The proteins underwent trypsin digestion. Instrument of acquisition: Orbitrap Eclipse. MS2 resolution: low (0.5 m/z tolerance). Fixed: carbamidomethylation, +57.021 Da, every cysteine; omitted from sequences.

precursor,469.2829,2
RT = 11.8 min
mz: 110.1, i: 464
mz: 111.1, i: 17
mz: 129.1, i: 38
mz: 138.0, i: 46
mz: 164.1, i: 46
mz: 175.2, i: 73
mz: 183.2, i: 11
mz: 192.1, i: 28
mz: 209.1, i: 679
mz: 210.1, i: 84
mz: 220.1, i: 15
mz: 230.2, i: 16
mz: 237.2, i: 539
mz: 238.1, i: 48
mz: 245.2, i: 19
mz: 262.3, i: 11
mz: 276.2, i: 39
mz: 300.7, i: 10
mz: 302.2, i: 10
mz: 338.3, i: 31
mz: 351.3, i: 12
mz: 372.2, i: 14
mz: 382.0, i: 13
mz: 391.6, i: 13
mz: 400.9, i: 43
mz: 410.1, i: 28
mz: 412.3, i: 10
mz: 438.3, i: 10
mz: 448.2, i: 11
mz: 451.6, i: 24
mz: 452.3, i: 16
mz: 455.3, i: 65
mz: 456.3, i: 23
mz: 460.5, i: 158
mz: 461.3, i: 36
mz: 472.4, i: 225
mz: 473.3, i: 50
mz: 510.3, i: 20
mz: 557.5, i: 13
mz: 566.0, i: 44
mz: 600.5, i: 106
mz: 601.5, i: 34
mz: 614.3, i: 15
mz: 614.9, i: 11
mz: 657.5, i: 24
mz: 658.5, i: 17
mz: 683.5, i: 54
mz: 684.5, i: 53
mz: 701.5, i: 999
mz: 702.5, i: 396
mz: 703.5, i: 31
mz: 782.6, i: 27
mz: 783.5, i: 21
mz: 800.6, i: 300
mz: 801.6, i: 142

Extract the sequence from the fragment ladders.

The precursor ion at m/z 469.2829 carries charge 2+, so its neutral mass is 936.551 Da.

From the C-terminus, the y series, with water plus one proton (19.018) as its origin:
y1 175.2: +156.2 = R
y? 472.4: +297.2 = possibly C(+57.02) + H (order not shown)
y? 600.5: +128.1 = K/Q
y? 701.5: +101.0 = T
y? 800.6: +99.1 = V
Step from the last y ion to MH+: 137.0 = H

Take a proton (1.007) as the start and read the b series from the N-terminus:
b2 237.2: +236.2 = possibly H + V (order not shown)
b3 338.3: +101.1 = T

Combined: HVT(K/Q)[297.2 Da]R. These steps give only the mass of each gap.

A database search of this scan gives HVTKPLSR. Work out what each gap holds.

Gap 297.2 -> PLS (297.169)
The whole peptide comes to 936.550 Da, against 936.551 measured.

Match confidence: 0.99
Peak assignments:
  175.2 y1
  472.4 y4
  600.5 y5
  701.5 y6
  800.6 y7
  400.9 y7(2+)
  237.2 b2
  338.3 b3
  455.3 y4-NH3
  683.5 y6-H2O
  782.6 y7-H2O
  209.1 a2
  460.5 prec-H2O(2+)
  456.3 y4-NH3 iso1
  473.3 y4 iso1
  601.5 y5 iso1
  702.5 y6 iso1
  801.6 y7 iso1